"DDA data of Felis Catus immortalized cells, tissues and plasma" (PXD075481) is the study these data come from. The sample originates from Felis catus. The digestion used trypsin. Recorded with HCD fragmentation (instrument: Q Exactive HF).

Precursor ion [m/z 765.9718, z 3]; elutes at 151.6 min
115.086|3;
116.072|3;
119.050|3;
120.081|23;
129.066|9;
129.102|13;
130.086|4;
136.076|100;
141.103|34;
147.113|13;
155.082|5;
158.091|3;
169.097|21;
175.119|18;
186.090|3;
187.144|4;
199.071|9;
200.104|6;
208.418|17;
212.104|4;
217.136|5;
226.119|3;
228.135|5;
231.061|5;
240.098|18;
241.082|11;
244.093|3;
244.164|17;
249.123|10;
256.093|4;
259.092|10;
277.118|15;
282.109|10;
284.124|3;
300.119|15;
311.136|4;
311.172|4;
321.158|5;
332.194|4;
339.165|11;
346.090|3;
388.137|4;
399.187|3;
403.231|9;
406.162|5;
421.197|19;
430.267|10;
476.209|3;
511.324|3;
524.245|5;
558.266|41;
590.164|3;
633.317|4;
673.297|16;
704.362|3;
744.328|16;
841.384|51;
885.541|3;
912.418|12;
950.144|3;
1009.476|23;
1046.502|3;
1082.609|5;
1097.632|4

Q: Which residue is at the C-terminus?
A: R, that is, arginine.

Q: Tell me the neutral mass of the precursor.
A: 2294.894 Da, where the mass equals 3 times (m/z − 1.00728).

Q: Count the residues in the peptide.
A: 19 residues long.

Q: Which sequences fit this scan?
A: FEEEEDDDDYPAPADGYYR [confident]

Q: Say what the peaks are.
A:
  175.119 y1
  558.266 y4
  673.297 y5
  744.328 y6
  841.384 y7
  421.197 y7(2+)
  912.418 y8
  1009.476 y9
  277.118 b2
  406.162 b3
  158.091 y1-NH3
  321.158 y2-NH3
  249.123 a2
  141.103 int(PA-CO)
  169.097 int(PA)
  231.061 int(DD)
  241.082 int(EE-H2O)
  244.093 int(ADG)
  259.092 int(EE)
  284.124 int(PAD)
  346.090 int(DDD)
  388.137 int(EEE)
  120.081 immonium F
  136.076 immonium Y

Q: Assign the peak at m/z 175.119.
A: m/z 175.119 is due to y1, that is, the last residue (R), charge 1+.